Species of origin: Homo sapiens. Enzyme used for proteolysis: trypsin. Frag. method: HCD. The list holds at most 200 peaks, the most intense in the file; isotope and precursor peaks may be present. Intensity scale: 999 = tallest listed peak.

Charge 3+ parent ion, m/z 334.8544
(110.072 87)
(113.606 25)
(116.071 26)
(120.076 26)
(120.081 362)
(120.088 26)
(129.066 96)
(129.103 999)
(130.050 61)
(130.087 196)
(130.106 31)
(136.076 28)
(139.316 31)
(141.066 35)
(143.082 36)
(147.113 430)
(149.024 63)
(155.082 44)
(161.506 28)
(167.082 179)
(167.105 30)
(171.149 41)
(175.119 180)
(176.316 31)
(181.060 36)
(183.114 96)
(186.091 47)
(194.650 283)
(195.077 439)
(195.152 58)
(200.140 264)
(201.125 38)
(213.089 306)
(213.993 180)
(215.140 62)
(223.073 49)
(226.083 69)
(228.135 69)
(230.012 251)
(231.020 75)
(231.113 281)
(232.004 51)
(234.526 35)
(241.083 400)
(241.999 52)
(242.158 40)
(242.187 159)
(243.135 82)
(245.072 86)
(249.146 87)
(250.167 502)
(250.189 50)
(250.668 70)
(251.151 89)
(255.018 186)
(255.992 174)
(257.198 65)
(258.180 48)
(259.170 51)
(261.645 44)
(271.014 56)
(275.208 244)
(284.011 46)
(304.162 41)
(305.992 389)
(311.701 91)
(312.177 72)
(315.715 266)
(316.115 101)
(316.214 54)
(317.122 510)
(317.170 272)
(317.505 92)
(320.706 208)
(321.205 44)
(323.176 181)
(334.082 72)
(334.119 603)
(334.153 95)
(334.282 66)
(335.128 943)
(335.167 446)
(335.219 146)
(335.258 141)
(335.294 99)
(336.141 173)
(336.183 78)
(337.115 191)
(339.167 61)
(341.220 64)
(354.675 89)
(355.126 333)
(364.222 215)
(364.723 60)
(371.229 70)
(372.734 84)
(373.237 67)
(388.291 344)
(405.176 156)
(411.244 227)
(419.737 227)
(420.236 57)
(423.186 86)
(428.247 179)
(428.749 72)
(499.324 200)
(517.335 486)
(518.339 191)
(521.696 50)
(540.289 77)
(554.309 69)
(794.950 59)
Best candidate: EENLELKK
Confidence in the match: 0.99
PTMs: none | Theoretical neutral mass: 1001.5393 Da | Explained intensity: 35% | Protein match: TNFAIP3-interacting protein 1 (TNIP1, Q15025) | Protein positions: 242-249 | Species: Homo sapiens | Precursor neutral mass: 1001.541 Da | Residues whose order the peaks leave open: none
Fragment annotation: y1 = 147.11 | y2 = 275.21 | y3 = 388.29 | y3^2 = 194.65 | y4 = 517.34 | y4^2 = 259.17 | y5^2 = 315.72 | y6^2 = 372.73 | y1-18 = 129.10 | y1-17 = 130.09 | y2-18 = 257.20 | y2-17 = 258.18 | y4-18 = 499.32 | y4-18^2 = 250.17 | y6-17^2 = 364.22 | y7-18^2 = 428.25 | b2-18 = 241.08 | b3-18 = 355.13 | int ELK = 371.23 | y1-18 iso1 = 130.11 | y3^2 iso1 = 195.15 | y4-18^2 iso1 = 250.67 | y5^2 iso1 = 316.21 | y6-17^2 iso1 = 364.72 | y6^2 iso1 = 373.24 | y7-18^2 iso1 = 428.75 | y4 iso1 = 518.34